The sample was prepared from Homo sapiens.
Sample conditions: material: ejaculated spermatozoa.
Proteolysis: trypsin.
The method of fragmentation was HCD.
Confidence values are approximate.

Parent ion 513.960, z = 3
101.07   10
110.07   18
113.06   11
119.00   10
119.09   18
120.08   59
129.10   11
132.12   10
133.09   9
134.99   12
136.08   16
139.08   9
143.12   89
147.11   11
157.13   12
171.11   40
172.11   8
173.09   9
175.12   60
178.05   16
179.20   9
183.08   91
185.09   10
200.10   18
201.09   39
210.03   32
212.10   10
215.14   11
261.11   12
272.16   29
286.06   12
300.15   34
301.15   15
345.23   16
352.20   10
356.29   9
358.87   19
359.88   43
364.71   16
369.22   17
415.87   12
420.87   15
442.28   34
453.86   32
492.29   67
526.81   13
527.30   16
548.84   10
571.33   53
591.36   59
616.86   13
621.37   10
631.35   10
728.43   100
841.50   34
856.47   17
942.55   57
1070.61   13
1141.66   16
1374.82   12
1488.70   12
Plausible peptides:
- [Acetyl]-SAVVAQTLHVFGLR (prob. 99%)
Calculated monoisotopic mass: 1538.8569 Da | Explained intensity: 67% | Bonds covered: 11 of 13 | Measured neutral mass: 1538.858 Da
Peak annotations: y1 +R = 175.12, y3 +GL = 345.23, y4 +F = 492.29, y5 +V = 591.36, y6 +H = 728.43, y6²⁺ = 364.71, y7 +L = 841.50, y8 +T = 942.55, y9 +Q = 1070.61, y10 +A = 1141.66, y10²⁺ = 571.33, b2 +[Acetyl]-SA = 201.09, b3 +V = 300.15, y9-H2O²⁺ = 526.81, y9-NH3²⁺ = 527.30, b2-H2O = 183.08, a2 = 173.09, a3 = 272.16, AV-CO internal = 143.12, AV internal = 171.11, AQ-CO internal = 172.11, AQ internal = 200.10, TL internal = 215.14, AQT internal = 301.15, TLH internal = 352.20, imm. Q = 101.07, imm. H = 110.07, imm. F = 120.08